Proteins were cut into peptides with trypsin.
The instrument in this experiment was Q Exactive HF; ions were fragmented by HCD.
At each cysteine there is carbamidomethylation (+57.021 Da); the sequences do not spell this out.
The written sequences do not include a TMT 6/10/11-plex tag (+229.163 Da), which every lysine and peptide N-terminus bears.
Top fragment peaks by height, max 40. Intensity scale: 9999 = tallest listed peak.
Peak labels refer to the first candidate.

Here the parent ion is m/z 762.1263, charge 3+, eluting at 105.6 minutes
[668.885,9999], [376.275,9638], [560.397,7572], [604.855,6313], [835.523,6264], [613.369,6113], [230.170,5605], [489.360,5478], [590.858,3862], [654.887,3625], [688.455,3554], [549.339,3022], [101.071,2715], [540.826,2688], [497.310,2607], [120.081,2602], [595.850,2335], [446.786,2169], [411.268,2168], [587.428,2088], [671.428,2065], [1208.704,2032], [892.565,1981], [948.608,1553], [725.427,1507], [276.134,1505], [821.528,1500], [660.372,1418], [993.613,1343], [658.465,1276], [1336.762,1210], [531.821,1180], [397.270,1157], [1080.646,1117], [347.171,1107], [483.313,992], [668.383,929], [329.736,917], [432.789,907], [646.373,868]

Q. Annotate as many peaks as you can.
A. 376.275 y(1) +K, 489.360 y(2) +I, 560.397 y(3) +A, 688.455 y(4) +Q, 835.523 y(5) +F, 948.608 y(6) +I, 587.428 b(1) +K, 658.465 b(2) +A, 329.736 b(2)++, 821.528 b(3) +Y, 411.268 b(3)++, 892.565 b(4) +A, 446.786 b(4)++, 993.613 b(5) +T, 497.310 b(5)++, 1080.646 b(6) +S, 540.826 b(6)++, 1208.704 b(7) +Q, 604.855 b(7)++, 1336.762 b(8) +Q, 668.885 b(8)++, 725.427 b(9)++ +I, 671.428 y(4)-NH3, 531.821 b(6)-H2O++, 595.850 b(7)-H2O++, 660.372 b(8)-NH3++, 276.134 internal FQ, 347.171 internal FQA, 101.071 immonium Q, 120.081 immonium F, 230.170 intact tag

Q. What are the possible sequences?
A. KAYATSQQIFQAIK
Estimated confidence: 99%

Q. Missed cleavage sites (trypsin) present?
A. No cut occurred after K1, so the count is 1.

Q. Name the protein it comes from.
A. MICOS complex subunit Mic27 (Apool, Q78IK4), residues 167 to 180.

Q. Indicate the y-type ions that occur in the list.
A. y1, y2, y3, y4, y5 and y6.